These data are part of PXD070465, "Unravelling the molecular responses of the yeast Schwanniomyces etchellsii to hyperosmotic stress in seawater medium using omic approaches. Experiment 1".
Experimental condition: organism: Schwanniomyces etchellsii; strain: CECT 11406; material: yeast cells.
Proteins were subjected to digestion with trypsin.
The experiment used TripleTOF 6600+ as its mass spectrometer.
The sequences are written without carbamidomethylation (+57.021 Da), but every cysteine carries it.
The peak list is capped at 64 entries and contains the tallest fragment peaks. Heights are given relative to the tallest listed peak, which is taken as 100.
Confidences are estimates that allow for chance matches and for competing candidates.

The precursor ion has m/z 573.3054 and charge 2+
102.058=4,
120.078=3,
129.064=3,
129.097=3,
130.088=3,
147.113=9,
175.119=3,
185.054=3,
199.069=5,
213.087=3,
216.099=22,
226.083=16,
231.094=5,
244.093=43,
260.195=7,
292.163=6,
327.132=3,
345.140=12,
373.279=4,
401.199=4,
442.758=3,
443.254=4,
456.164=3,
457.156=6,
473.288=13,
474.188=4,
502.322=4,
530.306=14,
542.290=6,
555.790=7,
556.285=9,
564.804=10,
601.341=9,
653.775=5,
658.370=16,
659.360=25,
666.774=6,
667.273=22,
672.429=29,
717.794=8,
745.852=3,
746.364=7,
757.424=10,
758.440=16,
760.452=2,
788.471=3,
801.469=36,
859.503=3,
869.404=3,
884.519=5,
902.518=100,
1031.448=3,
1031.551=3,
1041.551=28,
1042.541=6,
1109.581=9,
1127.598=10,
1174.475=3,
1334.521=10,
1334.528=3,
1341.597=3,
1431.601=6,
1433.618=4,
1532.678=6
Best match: NETEVAELIK 99%
PTMs: none
Share of listed intensity explained: 50%
Backbone bonds with an ion: 8 of 9
Neutral mass: 1144.596 Da
Residues whose order the peaks leave open: V5-A6
What each peak is:
102.058=4 = unassigned,
120.078=3 = unassigned,
129.064=3 = unassigned,
129.097=3 = unassigned,
130.088=3 = y1-NH3+,
147.113=9 = y1+,
175.119=3 = unassigned,
185.054=3 = unassigned,
199.069=5 = unassigned,
213.087=3 = unassigned,
216.099=22 = a2+,
226.083=16 = b2-H2O+,
231.094=5 = unassigned,
244.093=43 = b2+,
260.195=7 = y2+,
292.163=6 = unassigned,
327.132=3 = b3-H2O+,
345.140=12 = b3+,
373.279=4 = y3+,
401.199=4 = internal-TEVA,
442.758=3 = y8-H2O++,
443.254=4 = y8-NH3++,
456.164=3 = b4-H2O+,
457.156=6 = b4-NH3+,
473.288=13 = unassigned,
474.188=4 = b4+,
502.322=4 = y4+,
530.306=14 = unassigned,
542.290=6 = unassigned,
555.790=7 = unassigned,
556.285=9 = unassigned,
564.804=10 = unassigned,
601.341=9 = unassigned,
653.775=5 = unassigned,
658.370=16 = unassigned,
659.360=25 = unassigned,
666.774=6 = unassigned,
667.273=22 = unassigned,
672.429=29 = y6+,
717.794=8 = unassigned,
745.852=3 = unassigned,
746.364=7 = unassigned,
757.424=10 = unassigned,
758.440=16 = unassigned,
760.452=2 = unassigned,
788.471=3 = unassigned,
801.469=36 = y7+,
859.503=3 = unassigned,
869.404=3 = b8-NH3+,
884.519=5 = y8-H2O+,
902.518=100 = y8+,
1031.448=3 = unassigned,
1031.551=3 = y9+,
1041.551=28 = unassigned,
1042.541=6 = unassigned,
1109.581=9 = unassigned,
1127.598=10 = unassigned,
1174.475=3 = unassigned,
1334.521=10 = unassigned,
1334.528=3 = unassigned,
1341.597=3 = unassigned,
1431.601=6 = unassigned,
1433.618=4 = unassigned,
1532.678=6 = unassigned